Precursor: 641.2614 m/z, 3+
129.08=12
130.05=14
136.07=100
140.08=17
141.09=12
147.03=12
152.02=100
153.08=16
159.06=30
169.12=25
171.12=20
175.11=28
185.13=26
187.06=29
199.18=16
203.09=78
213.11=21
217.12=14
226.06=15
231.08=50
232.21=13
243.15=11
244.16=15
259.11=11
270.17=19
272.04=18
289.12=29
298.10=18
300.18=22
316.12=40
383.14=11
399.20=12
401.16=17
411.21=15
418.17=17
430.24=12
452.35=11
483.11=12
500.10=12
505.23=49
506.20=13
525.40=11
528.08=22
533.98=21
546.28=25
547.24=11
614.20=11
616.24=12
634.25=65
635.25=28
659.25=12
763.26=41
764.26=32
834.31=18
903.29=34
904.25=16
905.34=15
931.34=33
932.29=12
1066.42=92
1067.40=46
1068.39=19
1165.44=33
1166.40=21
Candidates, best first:
* TEEGEIVYS[+79.9663]AEESENR, probability 99%
Monoisotopic mass: 1920.7626 Da
Bonds covered: 10 of 15
From protein: Heterogeneous nuclear ribonucleoprotein L-like (Hnrnpll, Q921F4)
Taxon: Mus musculus
Observed mass: 1920.762 Da
Explained peaks: 136.07: Y immonium, 175.11: y1, 203.09: a2, 213.11: b2-H2O, 231.08: b2, 289.12: y2, 399.20: b4-H2O, 401.16: y3-NH3, 418.17: y3, 452.35: y8-H3PO4++ or b8-H2O++, 505.23: y4, 506.20: y4 M+1, 528.08: b5-H2O, 546.28: b5, 547.24: b5 M+1, 616.24: y5-H2O, 634.25: y5, 635.25: y5 M+1, 659.25: b6, 763.26: y6, 834.31: y7, 1066.42: y9-H3PO4, 1067.40: y9-H3PO4 M+1

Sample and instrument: Organism: Mus musculus. Experimental condition: material: endothelial cells; extract: phosphopeptide enrichment, TiO2. Instrument | Orbitrap Fusion Lumos. MS2 resolution: low (0.5 m/z tolerance).